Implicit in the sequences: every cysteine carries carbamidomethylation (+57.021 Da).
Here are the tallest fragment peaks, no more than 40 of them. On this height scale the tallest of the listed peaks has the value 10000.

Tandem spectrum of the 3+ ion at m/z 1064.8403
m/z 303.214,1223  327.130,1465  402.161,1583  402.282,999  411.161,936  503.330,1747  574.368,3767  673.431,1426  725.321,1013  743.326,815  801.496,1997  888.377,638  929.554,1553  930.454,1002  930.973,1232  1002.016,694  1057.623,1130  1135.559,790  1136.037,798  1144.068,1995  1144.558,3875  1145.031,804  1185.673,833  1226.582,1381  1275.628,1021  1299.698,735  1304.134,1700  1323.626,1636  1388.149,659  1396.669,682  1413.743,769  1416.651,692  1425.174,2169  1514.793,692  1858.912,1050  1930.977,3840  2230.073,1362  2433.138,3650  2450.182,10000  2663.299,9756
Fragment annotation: 303.214 y2; 327.130 b3-H2O; 402.161 b4; 402.282 y3; 503.330 y4; 574.368 y5; 673.431 y6; 725.321 b8-H2O; 743.326 b8; 801.496 y7; 888.377 b9-H2O; 929.554 y8; 930.454 y17++; 1057.623 y9; 1135.559 y22-NH3++; 1144.068 y22++; 1185.673 y10; 1299.698 y11; 1323.626 y26-NH3++; 1413.743 y12; 1514.793 y13; 1930.977 y18; 2230.073 y21; 2433.138 y23-NH3; 2450.182 y23; 2663.299 y26
Plausible peptides:
1. DTQGQGGVYGNNAAGSSNTNNQQQQVATVKR (confident)
Mods: none; Precursor error: +1.6 ppm; Share of listed intensity explained: 76%; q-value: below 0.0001; Cleavage: one end was not made by the enzyme

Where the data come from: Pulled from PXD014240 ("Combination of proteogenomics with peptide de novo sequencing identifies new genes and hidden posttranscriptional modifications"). This sample is of Sordaria macrospora origin. Sample details: strain: R19027 (wild type); genotype: wild type; genome: PRJNA391581; material: mycelium; time: 7 days; medium: BMM liquid medium; method: trypsin digestion, pH 8. The digestion used trypsin.